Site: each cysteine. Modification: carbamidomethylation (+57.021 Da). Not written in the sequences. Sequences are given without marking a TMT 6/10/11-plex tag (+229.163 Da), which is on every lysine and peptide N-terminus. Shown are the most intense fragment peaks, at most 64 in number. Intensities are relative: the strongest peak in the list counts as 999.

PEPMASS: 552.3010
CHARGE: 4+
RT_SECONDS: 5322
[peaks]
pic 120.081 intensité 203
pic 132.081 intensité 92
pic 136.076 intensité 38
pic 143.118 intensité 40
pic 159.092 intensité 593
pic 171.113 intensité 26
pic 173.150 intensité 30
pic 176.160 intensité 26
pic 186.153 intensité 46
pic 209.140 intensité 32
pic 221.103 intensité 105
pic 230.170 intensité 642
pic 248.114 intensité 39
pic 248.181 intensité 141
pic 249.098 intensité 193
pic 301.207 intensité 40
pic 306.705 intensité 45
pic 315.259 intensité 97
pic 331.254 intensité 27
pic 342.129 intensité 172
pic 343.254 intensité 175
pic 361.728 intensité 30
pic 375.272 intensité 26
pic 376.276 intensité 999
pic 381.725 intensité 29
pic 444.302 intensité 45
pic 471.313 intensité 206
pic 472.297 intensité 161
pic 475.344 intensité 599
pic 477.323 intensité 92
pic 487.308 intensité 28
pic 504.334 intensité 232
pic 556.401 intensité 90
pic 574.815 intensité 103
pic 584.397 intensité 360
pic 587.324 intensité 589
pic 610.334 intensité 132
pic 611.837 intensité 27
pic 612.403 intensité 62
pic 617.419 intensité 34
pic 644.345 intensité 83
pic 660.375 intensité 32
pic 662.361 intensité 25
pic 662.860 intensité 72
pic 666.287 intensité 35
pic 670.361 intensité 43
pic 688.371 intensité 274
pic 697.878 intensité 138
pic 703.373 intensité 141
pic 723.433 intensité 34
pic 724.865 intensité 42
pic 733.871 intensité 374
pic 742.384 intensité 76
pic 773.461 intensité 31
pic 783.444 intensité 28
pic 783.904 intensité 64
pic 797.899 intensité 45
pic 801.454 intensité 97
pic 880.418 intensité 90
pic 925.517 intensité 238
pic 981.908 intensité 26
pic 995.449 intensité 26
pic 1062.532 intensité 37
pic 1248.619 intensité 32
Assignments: 376.276 (y1 +K) | 475.344 (y2 +V) | 612.403 (y3 +H) | 306.705 (y3(2+)) | 574.815 (y8(2+)) | 610.334 (y9(2+) +A) | 703.373 (y10(2+) +W) | 343.254 (b1 +L) | 472.297 (b2 +E) | 587.324 (b3 +D) | 688.371 (b4 +T) | 801.454 (b5 +L) | 723.433 (y4-NH3) | 670.361 (b4-H2O) | 783.444 (b5-H2O) | 315.259 (a1) | 444.302 (a2) | 660.375 (a4) | 773.461 (a5) | 143.118 (int GL-CO) | 171.113 (int GL) | 159.092 (imm W) | 230.170 (intact tag)
Matches:
1. LEDTLWAGLTDQHVK plus a sodium ion in place of a proton (+21.982 Da), site not determined 0.90
From protein: 3-ketoacyl-CoA thiolase, mitochondrial (Acaa2, Q8BWT1)

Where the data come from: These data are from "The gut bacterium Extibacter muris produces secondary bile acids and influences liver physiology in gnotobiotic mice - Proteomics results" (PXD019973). Sample origin: Mus musculus. Conditions of this sample: material: liver. Proteins were subjected to digestion with trypsin. Instrument: Q Exactive HF.